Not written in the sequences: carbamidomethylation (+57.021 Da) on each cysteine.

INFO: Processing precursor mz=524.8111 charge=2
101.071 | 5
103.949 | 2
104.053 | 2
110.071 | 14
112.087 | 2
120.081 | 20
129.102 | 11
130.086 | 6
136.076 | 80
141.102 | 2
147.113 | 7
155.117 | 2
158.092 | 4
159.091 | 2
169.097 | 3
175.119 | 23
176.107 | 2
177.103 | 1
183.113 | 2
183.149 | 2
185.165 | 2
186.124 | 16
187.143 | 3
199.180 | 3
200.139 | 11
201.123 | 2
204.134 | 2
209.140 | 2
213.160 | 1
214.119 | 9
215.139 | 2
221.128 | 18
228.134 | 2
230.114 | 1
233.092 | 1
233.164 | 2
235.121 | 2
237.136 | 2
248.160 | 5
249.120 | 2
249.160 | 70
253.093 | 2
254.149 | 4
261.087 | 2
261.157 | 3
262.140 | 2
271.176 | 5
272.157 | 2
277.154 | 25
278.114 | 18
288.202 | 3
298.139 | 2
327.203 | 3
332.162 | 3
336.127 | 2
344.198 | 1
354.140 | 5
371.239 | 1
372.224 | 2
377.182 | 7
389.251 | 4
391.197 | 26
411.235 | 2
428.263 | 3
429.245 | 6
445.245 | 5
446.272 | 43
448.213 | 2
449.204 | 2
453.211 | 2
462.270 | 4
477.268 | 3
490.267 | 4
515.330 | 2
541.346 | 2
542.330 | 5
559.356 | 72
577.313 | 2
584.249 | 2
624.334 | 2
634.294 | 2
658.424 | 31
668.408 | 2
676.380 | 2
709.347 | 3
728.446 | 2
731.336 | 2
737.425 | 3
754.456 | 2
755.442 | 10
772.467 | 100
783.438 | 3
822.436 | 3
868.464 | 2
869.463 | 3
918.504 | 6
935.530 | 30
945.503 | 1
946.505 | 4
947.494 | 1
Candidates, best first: {"IYNVIGTLR": "near certain"}
PTMs: none
Chemical formula: C48H81N13O13
Calculated monoisotopic mass: 1047.6077 Da
Error: -0.0 ppm
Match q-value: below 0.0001
Neutral mass: 1047.608 Da
Stretches of unproven order: none
Labelled peaks:
mz,ion
175.119,y1+
288.202,y2+
389.251,y3+
446.272,y4+
559.356,y5+
658.424,y6+
772.467,y7+
935.530,y8+
277.154,b2+
391.197,b3+
490.267,b4+
158.092,y1-NH3+
271.176,y2-NH3+
371.239,y3-H2O+
372.224,y3-NH3+
428.263,y4-H2O+
429.245,y4-NH3+
541.346,y5-H2O+
542.330,y5-NH3+
754.456,y7-H2O+
755.442,y7-NH3+
918.504,y8-NH3+
249.160,a2+
462.270,a4+
185.165,VI-CO internal
186.124,NV-CO internal
187.143,TL-CO internal
213.160,VI internal
214.119,NV internal
215.139,TL internal
278.114,YN internal
327.203,NVI internal
377.182,YNV internal
112.087,Imm-R-NH3
136.076,Imm-Y

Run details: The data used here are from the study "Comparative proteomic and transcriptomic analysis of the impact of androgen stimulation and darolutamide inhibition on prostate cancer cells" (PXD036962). The biological source of the sample is Homo sapiens. Conditions of this sample: strain: VCaP; material: prostate cancer cell line. Cleavage enzyme: trypsin. Fragment spectra were generated by HCD and measured on Q Exactive Plus.